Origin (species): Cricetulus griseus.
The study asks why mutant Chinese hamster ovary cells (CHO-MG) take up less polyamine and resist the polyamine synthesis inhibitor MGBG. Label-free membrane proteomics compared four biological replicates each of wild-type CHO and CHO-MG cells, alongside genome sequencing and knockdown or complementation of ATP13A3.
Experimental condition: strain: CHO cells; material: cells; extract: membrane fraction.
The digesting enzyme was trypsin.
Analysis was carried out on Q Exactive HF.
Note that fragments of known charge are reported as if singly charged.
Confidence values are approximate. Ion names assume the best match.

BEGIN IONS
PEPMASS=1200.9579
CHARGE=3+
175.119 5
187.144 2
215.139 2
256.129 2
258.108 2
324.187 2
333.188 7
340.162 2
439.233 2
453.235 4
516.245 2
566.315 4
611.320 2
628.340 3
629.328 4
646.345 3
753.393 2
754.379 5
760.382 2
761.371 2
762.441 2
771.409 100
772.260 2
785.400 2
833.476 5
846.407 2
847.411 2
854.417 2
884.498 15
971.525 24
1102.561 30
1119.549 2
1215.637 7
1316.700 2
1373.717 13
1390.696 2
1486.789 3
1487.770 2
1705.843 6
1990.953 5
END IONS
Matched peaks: {"y1": 175.119, "y3": 333.188, "y7": 771.409, "y8": 884.498, "y9": 971.525, "y10": 1102.561, "y11": 1215.637, "y12": 1316.700, "y13": 1373.717, "y14": 1486.789, "b2": 215.139, "b6": 646.345, "y7-18": 753.393, "y7-17": 754.379, "b5-17": 516.245, "b6-18": 628.340, "b6-17": 629.328, "a2": 187.144, "internal-PQN": 340.162, "internal-PQNV": 439.233}
Top candidate: TLFGNLM[Oxidation]SSSVSALDTVTTTALGTLMSIPQNVSAR isolated at M+1
Assignment confidence: strong, 90%
Modified residues: oxidation on M7; Molecular formula: C153H259N41O54S2; Calculated monoisotopic mass: 3598.8222 Da; Cleavages seen: 12 of 34; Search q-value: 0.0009; From protein: Kinesin-like protein KIF11 (LOC113839111, A0A9J7HDL4); Location: 565-599